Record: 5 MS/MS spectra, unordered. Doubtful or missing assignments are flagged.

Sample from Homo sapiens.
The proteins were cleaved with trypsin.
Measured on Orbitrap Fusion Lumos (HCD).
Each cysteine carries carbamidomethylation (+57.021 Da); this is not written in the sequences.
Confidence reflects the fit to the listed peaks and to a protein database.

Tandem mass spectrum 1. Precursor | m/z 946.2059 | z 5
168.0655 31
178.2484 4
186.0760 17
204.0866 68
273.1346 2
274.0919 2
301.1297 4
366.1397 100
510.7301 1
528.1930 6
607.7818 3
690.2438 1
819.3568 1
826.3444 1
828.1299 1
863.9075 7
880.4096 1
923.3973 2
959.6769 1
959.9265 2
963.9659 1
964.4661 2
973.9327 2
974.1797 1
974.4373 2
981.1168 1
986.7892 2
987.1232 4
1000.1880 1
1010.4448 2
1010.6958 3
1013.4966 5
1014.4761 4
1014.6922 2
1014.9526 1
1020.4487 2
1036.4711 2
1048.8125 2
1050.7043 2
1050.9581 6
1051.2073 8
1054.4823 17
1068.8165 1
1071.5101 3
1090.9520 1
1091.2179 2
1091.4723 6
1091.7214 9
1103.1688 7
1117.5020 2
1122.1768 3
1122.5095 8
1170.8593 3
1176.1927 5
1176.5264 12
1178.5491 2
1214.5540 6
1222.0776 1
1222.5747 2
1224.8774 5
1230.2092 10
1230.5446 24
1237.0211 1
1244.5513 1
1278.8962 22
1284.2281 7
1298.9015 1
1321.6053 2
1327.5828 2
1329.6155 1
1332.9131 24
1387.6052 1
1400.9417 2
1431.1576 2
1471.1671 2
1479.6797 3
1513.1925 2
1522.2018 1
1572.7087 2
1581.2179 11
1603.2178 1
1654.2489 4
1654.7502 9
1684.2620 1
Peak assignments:
  826.3444 y6
  923.3973 y7 +P
  1020.4487 y8 +P
  510.7301 y8 2+
  1117.5020 y9 +P
  1214.5540 y10 +P
  607.7818 y10 2+
  863.9075 y14 2+
  963.9659 y16 2+ +TV
  1013.4966 y17 2+ +V
  1178.5491 y20 2+ +SQD
  1222.0776 y21 2+ +S
  301.1297 b2 +HY
  1329.6155 b12
  273.1346 a2
  168.0655 ox HexNAc-2H2O
  186.0760 ox HexNAc-H2O
  204.0866 ox HexNAc
  366.1397 ox HexHexNAc
  528.1930 ox Hex2HexNAc
  986.7892 Y0 3+
  1054.4823 Y1 3+
  1103.1688 Y1+Fuc 3+
  1122.1768 Y2 3+
  1170.8593 Y2+Fuc 3+
  1176.1927 Y3 3+
  1230.2092 Y4 3+
  1284.2281 Y5 3+
  1479.6797 Y0 2+
  1581.2179 Y1 2+
  1654.2489 Y1+Fuc 2+
  964.4661 y16 2+ isotope
  987.1232 Y0 3+ isotope
  1122.5095 Y2 3+ isotope
  1176.5264 Y3 3+ isotope
  1222.5747 y21 2+ isotope
  1230.5446 Y4 3+ isotope
  1654.7502 Y1+Fuc 2+ isotope
Ranking:
  HYTN[+1768.6395]SSQDVTVPCRVPPPPPCCHPR, probable, 90%
Monoisotopic mass: 4725.9879 Da
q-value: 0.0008
Stretches of unproven order: H1-Y2, T3-N4, S6-D8, T10-V11, C13-V15, P20-R25

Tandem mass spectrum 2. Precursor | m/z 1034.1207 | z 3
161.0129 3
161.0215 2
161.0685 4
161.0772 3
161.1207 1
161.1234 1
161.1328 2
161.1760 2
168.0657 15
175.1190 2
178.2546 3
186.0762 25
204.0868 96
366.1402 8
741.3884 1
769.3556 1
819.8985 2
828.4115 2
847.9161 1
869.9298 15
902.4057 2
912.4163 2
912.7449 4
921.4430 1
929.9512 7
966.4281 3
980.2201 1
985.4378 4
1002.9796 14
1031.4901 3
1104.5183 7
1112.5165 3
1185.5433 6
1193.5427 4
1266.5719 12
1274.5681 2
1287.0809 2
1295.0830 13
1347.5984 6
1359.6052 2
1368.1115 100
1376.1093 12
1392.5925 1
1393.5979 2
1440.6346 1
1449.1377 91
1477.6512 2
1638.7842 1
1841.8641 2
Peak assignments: nothing assigned
Ranking: none found

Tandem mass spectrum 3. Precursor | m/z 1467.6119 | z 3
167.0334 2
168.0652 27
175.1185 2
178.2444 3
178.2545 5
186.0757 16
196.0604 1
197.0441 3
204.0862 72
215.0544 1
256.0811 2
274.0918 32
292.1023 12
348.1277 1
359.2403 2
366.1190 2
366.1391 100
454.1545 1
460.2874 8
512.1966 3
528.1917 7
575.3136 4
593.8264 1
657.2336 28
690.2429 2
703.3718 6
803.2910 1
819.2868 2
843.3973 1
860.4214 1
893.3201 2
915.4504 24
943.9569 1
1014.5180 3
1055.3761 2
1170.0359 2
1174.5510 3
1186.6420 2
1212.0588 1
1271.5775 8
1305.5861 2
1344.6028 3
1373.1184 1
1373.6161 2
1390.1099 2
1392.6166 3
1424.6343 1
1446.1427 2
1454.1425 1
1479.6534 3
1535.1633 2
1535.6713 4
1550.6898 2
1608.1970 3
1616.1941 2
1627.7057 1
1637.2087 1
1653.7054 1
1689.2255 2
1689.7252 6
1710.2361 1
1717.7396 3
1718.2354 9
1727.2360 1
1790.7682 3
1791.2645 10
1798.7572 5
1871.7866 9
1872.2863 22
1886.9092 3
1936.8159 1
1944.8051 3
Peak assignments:
  175.1185 y1 +R
  359.2403 y3 +AI
  460.2874 y4 +T
  575.3136 y5 +D
  703.3718 y6 +Q
  915.4504 y8 +PD
  1014.5180 y9 +V
  1174.5510 y10 +C
  1305.5861 y11 +M
  1392.6166 y12 +S
  1479.6534 y13 +S
  1550.6898 y14 +A
  860.4214 b8
  1424.6343 b13
  843.3973 b8-NH3
  168.0652 ox HexNAc-2H2O
  186.0757 ox HexNAc-H2O
  204.0862 ox HexNAc
  274.0918 ox NeuAc-H2O
  292.1023 ox NeuAc
  366.1391 ox HexHexNAc
  512.1966 ox HexHexNAcFuc
  528.1917 ox Hex2HexNAc
  657.2336 ox HexHexNAcNeuAc
  1170.0359 Y0 2+
  1271.5775 Y1 2+
  1344.6028 Y1+Fuc 2+
  1373.1184 Y2 2+
  1446.1427 Y2+Fuc 2+
  1454.1425 Y3 2+
  1535.1633 Y4 2+
  1616.1941 Y5 2+
  1373.6161 Y2 2+ isotope
  1535.6713 Y4 2+ isotope
Ranking:
  GLTFQQN[+2059.7349]ASSMCVPDQDTAIR as its M+2 isotope, probable, 90%
Monoisotopic mass: 4397.8031 Da
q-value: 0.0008
Stretches of unproven order: G1-N7, P14-D15, A19-I20

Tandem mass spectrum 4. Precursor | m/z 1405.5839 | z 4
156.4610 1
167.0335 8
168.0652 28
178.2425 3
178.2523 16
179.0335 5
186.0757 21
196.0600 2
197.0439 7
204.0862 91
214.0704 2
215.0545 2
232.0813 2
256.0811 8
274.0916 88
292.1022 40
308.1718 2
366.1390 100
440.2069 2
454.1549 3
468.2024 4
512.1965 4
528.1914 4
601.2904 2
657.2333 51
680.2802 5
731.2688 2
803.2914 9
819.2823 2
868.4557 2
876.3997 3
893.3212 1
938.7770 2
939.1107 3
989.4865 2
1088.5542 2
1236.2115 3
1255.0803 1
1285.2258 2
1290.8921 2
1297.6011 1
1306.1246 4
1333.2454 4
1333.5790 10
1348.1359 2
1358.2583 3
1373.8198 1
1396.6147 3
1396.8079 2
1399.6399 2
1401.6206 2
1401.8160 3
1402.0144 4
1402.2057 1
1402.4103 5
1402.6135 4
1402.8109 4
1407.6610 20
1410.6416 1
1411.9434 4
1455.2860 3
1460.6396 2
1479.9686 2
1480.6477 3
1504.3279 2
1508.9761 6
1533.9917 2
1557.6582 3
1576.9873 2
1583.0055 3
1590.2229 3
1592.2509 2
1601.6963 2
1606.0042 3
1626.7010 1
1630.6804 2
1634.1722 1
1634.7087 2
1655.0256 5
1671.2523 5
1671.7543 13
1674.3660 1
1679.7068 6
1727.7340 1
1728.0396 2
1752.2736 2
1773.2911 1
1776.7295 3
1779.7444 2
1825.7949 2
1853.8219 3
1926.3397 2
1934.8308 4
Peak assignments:
  308.1718 b3 +LGH
  468.2024 b4 +C
  680.2802 b6 +PD
  876.3997 b8 +PV
  989.4865 b9 +L
  1088.5542 b10 +V
  440.2069 a4
  168.0652 ox HexNAc-2H2O
  186.0757 ox HexNAc-H2O
  204.0862 ox HexNAc
  274.0916 ox NeuAc-H2O
  292.1022 ox NeuAc
  366.1390 ox HexHexNAc
  512.1965 ox HexHexNAcFuc
  528.1914 ox Hex2HexNAc
  657.2333 ox HexHexNAcNeuAc
  938.7770 Y1 3+
  1306.1246 Y0 2+
  1407.6610 Y1 2+
  1590.2229 Y3 2+
  1671.2523 Y4 2+
  1752.2736 Y5 2+
  939.1107 Y1 3+ isotope
  1671.7543 Y4 2+ isotope
Ranking:
  LGHCPDPVLVNGEFSSSGPVN[+3007.0580]VSDK as its M+1 isotope, probable, 90%
Monoisotopic mass: 5617.2964 Da
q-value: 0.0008
Stretches of unproven order: L1-H3, P5-D6, P7-V8, N11-K25

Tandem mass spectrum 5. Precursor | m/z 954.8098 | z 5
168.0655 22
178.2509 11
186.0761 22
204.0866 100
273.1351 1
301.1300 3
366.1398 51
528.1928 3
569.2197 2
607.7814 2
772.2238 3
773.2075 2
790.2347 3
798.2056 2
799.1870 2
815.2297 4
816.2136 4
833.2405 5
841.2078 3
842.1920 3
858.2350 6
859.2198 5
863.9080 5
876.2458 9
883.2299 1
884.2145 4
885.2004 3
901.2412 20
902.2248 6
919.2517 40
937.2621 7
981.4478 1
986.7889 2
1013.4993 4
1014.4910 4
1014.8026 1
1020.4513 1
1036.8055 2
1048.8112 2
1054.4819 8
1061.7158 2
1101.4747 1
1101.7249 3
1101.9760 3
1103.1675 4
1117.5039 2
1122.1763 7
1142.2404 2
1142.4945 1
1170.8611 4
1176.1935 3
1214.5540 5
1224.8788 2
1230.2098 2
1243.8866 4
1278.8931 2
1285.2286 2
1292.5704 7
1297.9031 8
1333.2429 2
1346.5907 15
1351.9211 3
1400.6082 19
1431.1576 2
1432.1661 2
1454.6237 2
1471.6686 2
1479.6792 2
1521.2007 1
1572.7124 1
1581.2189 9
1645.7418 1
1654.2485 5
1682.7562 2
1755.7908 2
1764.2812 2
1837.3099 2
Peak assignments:
  1020.4513 y8
  1117.5039 y9 +P
  1214.5540 y10 +P
  607.7814 y10 2+
  863.9080 y14 2+
  1013.4993 y17 2+ +VTV
  301.1300 b2 +HY
  1645.7418 b14
  273.1351 a2
  168.0655 ox HexNAc-2H2O
  186.0761 ox HexNAc-H2O
  204.0866 ox HexNAc
  366.1398 ox HexHexNAc
  528.1928 ox Hex2HexNAc
  986.7889 Y0 3+
  1054.4819 Y1 3+
  1103.1675 Y1+Fuc 3+
  1122.1763 Y2 3+
  1170.8611 Y2+Fuc 3+
  1176.1935 Y3 3+
  1230.2098 Y4 3+
  1479.6792 Y0 2+
  1581.2189 Y1 2+
  1654.2485 Y1+Fuc 2+
  1682.7562 Y2 2+
  1755.7908 Y2+Fuc 2+
Ranking:
  HYTN[+1809.6661]SSQDVTVPCRVPPPPPCCHPR as its M+2 isotope, probable, 90%
Monoisotopic mass: 4767.0144 Da
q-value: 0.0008
Stretches of unproven order: H1-Y2, T3-D8, V9-V11, P12-R14, P18-R25